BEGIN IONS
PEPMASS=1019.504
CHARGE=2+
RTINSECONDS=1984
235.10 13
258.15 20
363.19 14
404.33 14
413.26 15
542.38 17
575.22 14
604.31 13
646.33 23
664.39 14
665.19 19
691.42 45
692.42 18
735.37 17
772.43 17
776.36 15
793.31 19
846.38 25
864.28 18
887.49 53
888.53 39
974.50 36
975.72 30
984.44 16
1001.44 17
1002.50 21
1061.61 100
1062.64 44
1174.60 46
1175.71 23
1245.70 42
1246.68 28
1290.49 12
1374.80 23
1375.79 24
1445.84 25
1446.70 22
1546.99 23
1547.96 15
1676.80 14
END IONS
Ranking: {"AYQETAEAISSPVSSLEQK": "near certain, 99%"}
Mods: none | Chemical formula: C87H140N22O34 | Intensity explained: 80% | Backbone bonds with an ion: 14 of 18 | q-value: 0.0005 | Neutral mass: 2036.993 Da | Order taken from the database: P12-V13, S15-L16, E17-K19
Identified fragments:
404.33	y3+
604.31	y5+
691.42	y6+
887.49	y8+
974.50	y9+
1061.61	y10+
1174.60	y11+
1245.70	y12+
1374.80	y13+
1445.84	y14+
1546.99	y15+
984.44	y18++
235.10	b2+
363.19	b3+
664.39	b6+
793.31	b7+
864.28	b8+
258.15	y2-NH3+
772.43	y7-H2O+
575.22	b5-H2O+
646.33	b6-H2O+
776.36	b7-NH3+
846.38	b8-H2O+
692.42	y6+ iso1
1062.64	y10+ iso1
1175.71	y11+ iso1
1246.68	y12+ iso1
1375.79	y13+ iso1
1446.70	y14+ iso1
1547.96	y15+ iso1

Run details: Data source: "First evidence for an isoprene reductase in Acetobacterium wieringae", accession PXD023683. The sample: organism: enrichment culture (Acetobacterium wieringae and Comamonas sp.); material: cells; medium: H2/bicarbonate minimal medium; treatment: isoprene; time: 10 days. Peptides were generated by digestion with trypsin. Mass spectrometer: Orbitrap Fusion Lumos. Fragmentation method: HCD. Low-resolution MS/MS; allow 0.5 m/z on fragment masses.